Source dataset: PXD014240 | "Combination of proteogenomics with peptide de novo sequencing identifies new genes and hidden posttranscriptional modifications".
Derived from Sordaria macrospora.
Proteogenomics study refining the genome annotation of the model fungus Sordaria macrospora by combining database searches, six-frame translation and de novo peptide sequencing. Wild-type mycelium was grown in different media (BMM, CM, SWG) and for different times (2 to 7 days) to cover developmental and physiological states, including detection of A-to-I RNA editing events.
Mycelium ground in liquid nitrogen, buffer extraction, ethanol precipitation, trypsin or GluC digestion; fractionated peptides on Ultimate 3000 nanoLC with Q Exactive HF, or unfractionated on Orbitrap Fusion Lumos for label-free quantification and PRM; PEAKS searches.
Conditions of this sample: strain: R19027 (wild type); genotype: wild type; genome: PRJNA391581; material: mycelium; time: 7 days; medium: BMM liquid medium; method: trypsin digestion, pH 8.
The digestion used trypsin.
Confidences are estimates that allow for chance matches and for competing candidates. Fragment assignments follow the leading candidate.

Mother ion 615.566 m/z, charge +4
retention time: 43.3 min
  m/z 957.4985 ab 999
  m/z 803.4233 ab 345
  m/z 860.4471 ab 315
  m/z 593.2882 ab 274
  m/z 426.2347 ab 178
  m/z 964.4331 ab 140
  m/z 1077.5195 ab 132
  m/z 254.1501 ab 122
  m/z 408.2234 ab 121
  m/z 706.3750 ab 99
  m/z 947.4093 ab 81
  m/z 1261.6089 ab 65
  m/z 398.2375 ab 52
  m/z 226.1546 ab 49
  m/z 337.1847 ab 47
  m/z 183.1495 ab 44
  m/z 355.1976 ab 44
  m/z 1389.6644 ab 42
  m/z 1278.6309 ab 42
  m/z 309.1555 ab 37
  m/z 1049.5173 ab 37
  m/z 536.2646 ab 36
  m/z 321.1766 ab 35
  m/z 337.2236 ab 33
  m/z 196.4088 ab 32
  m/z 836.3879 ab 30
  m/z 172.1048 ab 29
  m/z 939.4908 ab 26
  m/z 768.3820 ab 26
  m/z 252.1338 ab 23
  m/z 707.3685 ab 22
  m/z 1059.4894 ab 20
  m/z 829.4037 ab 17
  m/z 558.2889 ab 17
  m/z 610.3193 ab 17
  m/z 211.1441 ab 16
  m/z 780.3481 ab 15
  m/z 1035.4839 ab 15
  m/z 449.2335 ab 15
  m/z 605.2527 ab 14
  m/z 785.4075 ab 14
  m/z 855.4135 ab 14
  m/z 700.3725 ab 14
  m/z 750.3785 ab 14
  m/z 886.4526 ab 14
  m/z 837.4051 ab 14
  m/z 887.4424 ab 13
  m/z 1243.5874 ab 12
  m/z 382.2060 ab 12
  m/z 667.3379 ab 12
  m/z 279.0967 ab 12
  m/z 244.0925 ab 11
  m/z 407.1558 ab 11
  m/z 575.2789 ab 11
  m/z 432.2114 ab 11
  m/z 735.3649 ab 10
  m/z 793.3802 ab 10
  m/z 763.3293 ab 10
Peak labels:
321.1766,y3 +SSK
449.2335,y4 +Q
536.2646,y5 +S
593.2882,y6 +G
706.3750,y7 +L
803.4233,y8 +P
860.4471,y9 +G
957.4985,y10 +P
254.1501,b3 +PGV
355.1976,b4 +T
426.2347,b5 +A
610.3193,b7 +PS
667.3379,b8 +G
768.3820,b9 +T
855.4135,b10 +S
1261.6089,b13 +KYD
1389.6644,b14 +Q
432.2114,y4-NH3
575.2789,y6-H2O
785.4075,y8-H2O
939.4908,y10-H2O
337.1847,b4-H2O
408.2234,b5-H2O
750.3785,b9-H2O
837.4051,b10-H2O
1243.5874,b13-H2O
226.1546,a3
398.2375,a5
183.1495,internal IP-CO
211.1441,internal IP
244.0925,internal DQ
252.1338,internal PGP
279.0967,internal YD
407.1558,internal YDQ
558.2889,internal PSGTSK
Proposed sequence: PGVTAPSGTSKYDQIPGPLGSQSSK, 99%
PTMs: none
Molecular formula: C106H171N29O38
Theoretical neutral mass: 2458.2340 Da
Explained intensity: 80%
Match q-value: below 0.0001
Taxon: Sordaria macrospora
Residues the ladder does not order: P1-V3, P6-S7, K11-D13, S23-K25